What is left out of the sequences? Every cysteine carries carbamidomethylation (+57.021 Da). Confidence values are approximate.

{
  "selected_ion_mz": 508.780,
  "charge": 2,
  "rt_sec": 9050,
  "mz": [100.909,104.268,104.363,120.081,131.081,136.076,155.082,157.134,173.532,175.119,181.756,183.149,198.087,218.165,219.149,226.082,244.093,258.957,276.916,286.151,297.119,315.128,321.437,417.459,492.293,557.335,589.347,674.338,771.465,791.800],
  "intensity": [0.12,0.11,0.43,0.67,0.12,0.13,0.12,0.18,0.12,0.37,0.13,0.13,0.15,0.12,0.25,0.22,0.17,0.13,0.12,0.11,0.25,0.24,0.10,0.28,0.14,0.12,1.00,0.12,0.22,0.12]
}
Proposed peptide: QDAIPGFLR (prob. 0.99)
PTMs: none
Calculated mass: 1015.5451 Da
Matched intensity: 49%
Cleavages seen: 5 of 8
Protein's organism: Bordetella bronchiseptica
Neutral mass: 1015.545 Da
Residues whose order the peaks leave open: Q1-D2, G6-L8
Matched peaks: 589.35 is y5; 120.08 is imm(F); 175.12 is y1; 297.12 is b3-H2O; 315.13 is b3; 226.08 is b2-H2O; 244.09 is b2; 492.29 is y4; 155.08 is internal PG

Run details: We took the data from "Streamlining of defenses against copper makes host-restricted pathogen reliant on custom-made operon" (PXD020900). The biological source of the sample is Bordetella bronchiseptica. French press lysis; ultracentrifugation into soluble and insoluble fractions; short SDS-PAGE stacking, one gel slice per sample, in-gel trypsin digestion; nanoLC C18 500 mm, 170 min gradient; Q Exactive HCD top-15 DDA. Experimental condition: material: cells; medium: Stainer-Scholte medium. Proteolysis: trypsin. Source instrument: Q Exactive.